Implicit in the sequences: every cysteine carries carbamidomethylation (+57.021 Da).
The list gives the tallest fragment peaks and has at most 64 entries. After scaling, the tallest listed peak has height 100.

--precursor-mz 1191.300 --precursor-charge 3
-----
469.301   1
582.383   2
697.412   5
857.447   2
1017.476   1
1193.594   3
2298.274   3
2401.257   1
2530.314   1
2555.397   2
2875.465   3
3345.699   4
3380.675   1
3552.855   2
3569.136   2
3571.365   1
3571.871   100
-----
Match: LILELDPTFEPIPTHLNALGISAVCPDGVGSGLR
Confidence: 90%
Mods: only the fixed ones | Formula: C160H259N41O49S | Cleavages seen: 9 of 33 | Protein: Tensin-3 (Tns3, Q5SSZ5) | Position in protein: 705-738 | Observed mass: 3570.878 Da
Labelled peaks: {"469.301": "b4", "582.383": "b5", "697.412": "b6", "857.447": "y9", "1017.476": "y10", "2298.274": "b21", "2401.257": "y24", "2530.314": "y25", "2555.397": "b24", "2875.465": "y28", "3345.699": "y32", "3571.871": "precursor"}

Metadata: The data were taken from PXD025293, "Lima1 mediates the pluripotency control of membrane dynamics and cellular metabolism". The sample under study is from Mus musculus. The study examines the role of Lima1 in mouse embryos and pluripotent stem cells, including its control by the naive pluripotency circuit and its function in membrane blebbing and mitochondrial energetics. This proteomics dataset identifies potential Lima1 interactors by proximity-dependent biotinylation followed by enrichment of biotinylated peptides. Enzyme used for proteolysis: trypsin. Spectra were acquired on timsTOF Pro. Charge deconvolution was applied to those fragments whose charge was readable.